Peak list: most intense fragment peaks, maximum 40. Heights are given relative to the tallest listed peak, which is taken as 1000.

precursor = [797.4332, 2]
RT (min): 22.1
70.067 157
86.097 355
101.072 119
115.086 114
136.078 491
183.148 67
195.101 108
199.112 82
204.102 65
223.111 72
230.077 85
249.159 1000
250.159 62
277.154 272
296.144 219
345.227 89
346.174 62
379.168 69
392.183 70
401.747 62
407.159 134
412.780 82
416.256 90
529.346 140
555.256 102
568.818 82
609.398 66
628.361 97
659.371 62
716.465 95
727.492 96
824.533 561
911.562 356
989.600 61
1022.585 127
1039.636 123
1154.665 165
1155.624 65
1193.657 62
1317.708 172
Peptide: YIYDQSPVVIALGR, very high, 99%
Calculated mass: 1592.8562 Da; Protein match: Mitochondrial-processing peptidase subunit beta (LOC100579052, A0A7M7GJS1); Protein positions: 406-419; Species: Apis mellifera; Observed mass: 1592.852 Da; Residues the ladder does not order: Y1-I2, L12-R14
Matched peaks:
345.227  y3
416.256  y4
529.346  y5
727.492  y7
824.533  y8
412.780  y8^2
911.562  y9
1039.636  y10
1154.665  y11
1317.708  y12
659.371  y12^2
277.154  b2
555.256  b4
1022.585  y10-17
568.818  y11-18^2
249.159  a2
392.183  int IYD
407.159  int YDQ
70.067  immonium P
86.097  immonium L/I
101.072  immonium Q
136.078  immonium Y
250.159  a2 iso1

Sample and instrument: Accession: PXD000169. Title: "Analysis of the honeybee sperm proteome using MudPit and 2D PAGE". Organism of origin: Apis mellifera. Recorded for this sample: material: sperm; time: adult male, 2-3 weeks after emergence; method: MudPIT, strong cation exchange then C18, Agilent QTOF. Digestion protease: trypsin.